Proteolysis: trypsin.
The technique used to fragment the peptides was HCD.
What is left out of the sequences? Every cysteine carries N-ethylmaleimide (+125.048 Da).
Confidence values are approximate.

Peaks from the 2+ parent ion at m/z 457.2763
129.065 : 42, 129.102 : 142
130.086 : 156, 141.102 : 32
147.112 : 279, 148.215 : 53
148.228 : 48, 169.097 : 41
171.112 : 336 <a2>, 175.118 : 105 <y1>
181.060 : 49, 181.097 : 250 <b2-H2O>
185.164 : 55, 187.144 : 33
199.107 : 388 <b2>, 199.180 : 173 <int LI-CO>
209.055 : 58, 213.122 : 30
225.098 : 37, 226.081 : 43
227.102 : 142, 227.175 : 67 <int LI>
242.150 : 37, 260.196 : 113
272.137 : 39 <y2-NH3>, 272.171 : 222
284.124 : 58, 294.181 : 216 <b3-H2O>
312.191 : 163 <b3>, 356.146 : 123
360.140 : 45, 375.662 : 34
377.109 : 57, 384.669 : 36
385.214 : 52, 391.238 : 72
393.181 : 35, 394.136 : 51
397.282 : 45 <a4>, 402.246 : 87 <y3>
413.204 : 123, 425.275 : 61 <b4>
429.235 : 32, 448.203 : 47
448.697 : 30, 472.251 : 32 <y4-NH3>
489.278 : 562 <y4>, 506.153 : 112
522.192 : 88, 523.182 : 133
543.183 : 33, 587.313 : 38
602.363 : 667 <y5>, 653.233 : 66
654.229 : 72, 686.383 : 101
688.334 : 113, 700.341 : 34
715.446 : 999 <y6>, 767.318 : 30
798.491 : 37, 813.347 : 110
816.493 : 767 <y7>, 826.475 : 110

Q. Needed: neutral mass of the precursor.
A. M = (m/z − 1.00728) × 2 = 912.538 Da.

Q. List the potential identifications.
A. PTLISINR, probability 99%

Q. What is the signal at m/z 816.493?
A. At m/z 816.493 the ion is y7, which denotes the last 7 residues (TLISINR), charge 1+.

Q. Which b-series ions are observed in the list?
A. b2, b3 and b4.

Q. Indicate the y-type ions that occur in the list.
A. y1, y3, y4, y5, y6 and y7.

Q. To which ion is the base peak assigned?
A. The peak at m/z 715.446 comes from y6, that is, the last 6 residues (LISINR), charge 1+.